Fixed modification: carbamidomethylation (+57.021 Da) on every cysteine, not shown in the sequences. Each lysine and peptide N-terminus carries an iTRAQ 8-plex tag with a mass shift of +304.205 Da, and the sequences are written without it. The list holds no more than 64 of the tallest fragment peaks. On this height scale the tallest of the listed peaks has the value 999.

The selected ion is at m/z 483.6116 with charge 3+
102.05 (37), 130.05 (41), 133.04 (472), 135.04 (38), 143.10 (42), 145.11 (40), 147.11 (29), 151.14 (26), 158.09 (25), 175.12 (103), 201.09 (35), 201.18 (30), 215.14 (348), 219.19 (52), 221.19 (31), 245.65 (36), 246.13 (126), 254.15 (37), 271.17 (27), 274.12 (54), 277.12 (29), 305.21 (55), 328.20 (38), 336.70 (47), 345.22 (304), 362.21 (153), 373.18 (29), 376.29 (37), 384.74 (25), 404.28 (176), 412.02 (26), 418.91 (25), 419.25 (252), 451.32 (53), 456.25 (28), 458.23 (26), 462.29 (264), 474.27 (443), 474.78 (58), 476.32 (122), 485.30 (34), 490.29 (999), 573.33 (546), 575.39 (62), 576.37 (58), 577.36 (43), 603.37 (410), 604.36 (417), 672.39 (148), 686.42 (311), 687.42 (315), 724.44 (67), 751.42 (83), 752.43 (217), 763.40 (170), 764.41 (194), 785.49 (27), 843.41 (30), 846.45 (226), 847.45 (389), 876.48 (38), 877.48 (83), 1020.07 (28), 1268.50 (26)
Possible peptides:
1. GGAICLVEGLR [99%]
Molecular formula: C55[13C]7H109N18[15N]O18S | Calculated mass: 1447.8124 Da | Precursor error: +0.4 ppm | Intensity explained: 56% | Order not fixed by the main ion series: G1-G2, G9-L10
Peaks accounted for:
m/z 175.12: y1
m/z 345.22: y3
m/z 474.27: y4
m/z 573.33: y5
m/z 686.42: y6
m/z 846.45: y7
m/z 419.25: b2
m/z 490.29: b3
m/z 603.37: b4
m/z 763.40: b5
m/z 876.48: b6
m/z 158.09: y1-NH3
m/z 271.17: y2-NH3
m/z 328.20: y3-NH3
m/z 456.25: y4-H2O
m/z 462.29: a3
m/z 246.13: internal IC-CO
m/z 274.12: internal IC
m/z 102.05: immonium E
m/z 133.04: immonium C(cam)
m/z 305.21: cleaved tag

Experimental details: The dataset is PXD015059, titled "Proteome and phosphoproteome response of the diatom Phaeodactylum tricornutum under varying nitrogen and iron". Sample source (organism): Phaeodactylum tricornutum. Sample details: material: cells. Cleavage enzyme: trypsin. Recorded on LTQ Orbitrap Velos.